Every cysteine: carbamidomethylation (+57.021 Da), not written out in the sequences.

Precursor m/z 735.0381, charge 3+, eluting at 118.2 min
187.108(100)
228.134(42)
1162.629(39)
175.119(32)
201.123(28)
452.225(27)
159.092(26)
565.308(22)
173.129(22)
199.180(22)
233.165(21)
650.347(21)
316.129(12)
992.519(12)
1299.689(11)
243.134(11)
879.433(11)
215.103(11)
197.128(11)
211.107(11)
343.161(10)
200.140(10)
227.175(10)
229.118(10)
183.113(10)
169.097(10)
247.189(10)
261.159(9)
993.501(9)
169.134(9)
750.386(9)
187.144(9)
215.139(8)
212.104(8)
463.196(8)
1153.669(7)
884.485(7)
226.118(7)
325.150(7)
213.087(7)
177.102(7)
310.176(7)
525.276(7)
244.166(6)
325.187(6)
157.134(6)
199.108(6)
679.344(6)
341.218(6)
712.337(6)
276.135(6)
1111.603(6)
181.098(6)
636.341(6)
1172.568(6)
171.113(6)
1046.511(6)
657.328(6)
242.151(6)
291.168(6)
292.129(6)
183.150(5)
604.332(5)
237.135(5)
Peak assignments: 159.092 [imm W]; 171.113 [int(GL)]; 175.119 [y1]; 187.108 [a2]; 199.180 [int(LL-CO)]; 200.140 [int(VQ-CO)]; 215.103 [b2]; 215.139 [int(LE-CO)]; 227.175 [int(LL)]; 228.134 [int(VQ)]; 237.135 [int(VH)]; 243.134 [int(LE)]; 316.129 [int(WE)]; 325.150 [b3-H2O]; 343.161 [b3]; 452.225 [y4]; 463.196 [int(WEF)]; 565.308 [y5]; 636.341 [y6]; 650.347 [y12^2+]; 750.386 [y7]; 879.433 [y8]; 992.519 [y9]; 1162.629 [y11]; 1299.689 [y12]
Plausible peptides: {"DVQWEFVHGLLENAIYGGR": 0.99}
Modifications: none | Monoisotopic mass: 2202.0858 Da | Mass error: +3.0 ppm | Explained intensity: 59% | Cleavages seen: 11 of 18 | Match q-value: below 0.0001 | Organism: Homo sapiens | Precursor neutral mass: 2202.092 Da | Order not fixed by the main ion series: D1-V2, W4-V7, G9-L10, Y16-G18

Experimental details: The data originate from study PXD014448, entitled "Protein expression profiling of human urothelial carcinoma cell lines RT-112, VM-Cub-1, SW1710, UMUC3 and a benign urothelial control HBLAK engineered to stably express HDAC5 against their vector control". Sample from Homo sapiens. Sample conditions: strain: UM-UC-3; material: cultured cells; genotype: empty vector control; health: urothelial carcinoma; medium: DMEM GlutaMAX with 10% fetal calf serum. The protein sample was treated with trypsin for digestion. The instrument was Q Exactive, and the fragmentation method was HCD.